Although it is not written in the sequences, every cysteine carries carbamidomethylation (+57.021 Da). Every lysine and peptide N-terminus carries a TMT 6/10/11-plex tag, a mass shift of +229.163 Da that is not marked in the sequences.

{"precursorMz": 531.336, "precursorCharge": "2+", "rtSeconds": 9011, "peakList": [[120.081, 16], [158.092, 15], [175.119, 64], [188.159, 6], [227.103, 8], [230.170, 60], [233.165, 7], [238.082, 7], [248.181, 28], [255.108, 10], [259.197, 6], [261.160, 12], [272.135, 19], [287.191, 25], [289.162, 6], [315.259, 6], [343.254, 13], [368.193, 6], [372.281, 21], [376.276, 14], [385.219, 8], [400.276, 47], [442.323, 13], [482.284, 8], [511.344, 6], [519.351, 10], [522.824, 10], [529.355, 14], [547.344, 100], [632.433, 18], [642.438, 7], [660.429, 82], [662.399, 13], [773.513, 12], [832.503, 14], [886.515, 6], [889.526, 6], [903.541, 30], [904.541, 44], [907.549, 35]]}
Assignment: GIFLLNR
How sure: 85%
Other possibilities: GIFILNR, 10%
These differ only by I and L, which have the same mass.
Molecular formula: C47[13C]4H85N12[15N]O11
Explained intensity: 66%
Bond coverage: 6 of 6
Precursor neutral mass: 1060.657 Da
Order taken from the database: none
Fragment annotation under the best match: [(120.081, "imm. F"), (158.092, "y1-17"), (175.119, "y1"), (230.170, "tag ion"), (233.165, "int(IF-28)"), (259.197, "a1"), (261.160, "int(IF)"), (272.135, "y2-17"), (287.191, "b1"), (289.162, "y2"), (372.281, "a2"), (385.219, "y3-17"), (400.276, "b2"), (519.351, "a3"), (522.824, "precursor-17^2"), (547.344, "b3"), (632.433, "a4"), (660.429, "b4"), (662.399, "y5"), (773.513, "b5")]

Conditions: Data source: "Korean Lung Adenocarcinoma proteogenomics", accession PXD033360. The specimen is from Homo sapiens. Experimental condition: material: lung tissue; clinical group: never-smoker lung adenocarcinoma without EGFR or ALK alteration; extract: tryptic peptides, high-pH reversed-phase fraction, global proteome; fraction: 4. Protease for the digest: trypsin. Peptides were fragmented with HCD and the spectra were recorded on Q Exactive.